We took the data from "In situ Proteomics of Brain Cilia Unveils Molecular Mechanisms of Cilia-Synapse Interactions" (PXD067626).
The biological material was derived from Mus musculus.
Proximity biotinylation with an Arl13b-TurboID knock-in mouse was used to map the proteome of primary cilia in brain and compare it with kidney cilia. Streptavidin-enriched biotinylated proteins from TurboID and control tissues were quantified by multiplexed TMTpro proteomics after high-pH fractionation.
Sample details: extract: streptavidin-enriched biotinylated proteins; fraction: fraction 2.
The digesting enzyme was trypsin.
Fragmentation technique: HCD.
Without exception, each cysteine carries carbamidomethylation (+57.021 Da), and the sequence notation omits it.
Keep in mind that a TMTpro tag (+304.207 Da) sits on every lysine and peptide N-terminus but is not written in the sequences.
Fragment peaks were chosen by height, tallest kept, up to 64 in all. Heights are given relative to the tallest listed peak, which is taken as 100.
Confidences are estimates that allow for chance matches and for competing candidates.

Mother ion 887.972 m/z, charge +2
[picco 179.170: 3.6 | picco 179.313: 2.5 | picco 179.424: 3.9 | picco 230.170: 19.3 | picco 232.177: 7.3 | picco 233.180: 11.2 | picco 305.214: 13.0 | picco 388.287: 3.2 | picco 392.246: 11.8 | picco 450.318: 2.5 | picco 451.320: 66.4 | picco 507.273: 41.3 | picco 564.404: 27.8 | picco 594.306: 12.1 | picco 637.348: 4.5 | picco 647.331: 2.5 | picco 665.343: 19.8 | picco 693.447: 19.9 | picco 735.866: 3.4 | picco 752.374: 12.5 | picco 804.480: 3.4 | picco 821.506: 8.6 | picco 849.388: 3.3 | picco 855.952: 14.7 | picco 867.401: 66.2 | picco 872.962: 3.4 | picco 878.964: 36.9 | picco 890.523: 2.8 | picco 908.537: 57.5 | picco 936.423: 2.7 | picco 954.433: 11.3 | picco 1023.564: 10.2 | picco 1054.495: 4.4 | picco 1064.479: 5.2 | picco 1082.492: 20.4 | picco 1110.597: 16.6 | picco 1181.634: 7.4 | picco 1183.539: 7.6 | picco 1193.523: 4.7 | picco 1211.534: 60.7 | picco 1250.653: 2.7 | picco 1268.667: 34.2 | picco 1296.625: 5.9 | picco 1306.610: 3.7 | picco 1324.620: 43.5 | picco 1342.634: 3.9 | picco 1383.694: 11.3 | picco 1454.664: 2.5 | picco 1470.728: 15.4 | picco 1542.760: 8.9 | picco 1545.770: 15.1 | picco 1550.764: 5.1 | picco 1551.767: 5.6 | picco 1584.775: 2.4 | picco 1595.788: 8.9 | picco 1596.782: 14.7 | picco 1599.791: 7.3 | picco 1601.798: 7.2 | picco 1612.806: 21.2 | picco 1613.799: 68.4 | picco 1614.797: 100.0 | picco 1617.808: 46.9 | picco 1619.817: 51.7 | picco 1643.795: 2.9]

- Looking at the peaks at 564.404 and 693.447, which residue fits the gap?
  The peaks are 129.043 apart, matching glutamate (E) with residue mass 129.043.

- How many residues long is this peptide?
  The peptide is 11 residues long.

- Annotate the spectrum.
  451.320 (y1); 564.404 (y2); 693.447 (y3); 821.506 (y4); 908.537 (y5); 1023.564 (y6); 1110.597 (y7); 1181.634 (y8); 1268.667 (y9); 1383.694 (y10); 392.246 (b1); 507.273 (b2); 594.306 (b3); 665.343 (b4); 752.374 (b5); 867.401 (b6); 954.433 (b7); 1082.492 (b8); 1211.534 (b9); 1324.620 (b10); 804.480 (y4-NH3); 890.523 (y5-H2O); 1250.653 (y9-H2O); 647.331 (b4-H2O); 849.388 (b6-H2O); 936.423 (b7-H2O); 1064.479 (b8-H2O); 1193.523 (b9-H2O); 1306.610 (b10-H2O); 637.348 (a4); 1054.495 (a8); 1183.539 (a9); 1296.625 (a10); 878.964 (p-H2O 2+); 305.214 (cleaved tag)

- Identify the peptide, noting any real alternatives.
  SDSASDSQEIK
Estimated confidence: confident, 99%
Alternatives: -

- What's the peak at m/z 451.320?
  The annotation at m/z 451.320 is y1, which stands for the last residue (K), charge 1+.

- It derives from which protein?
  Glycylpeptide N-tetradecanoyltransferase 2 (Nmt2, O70311), residues 66 to 76.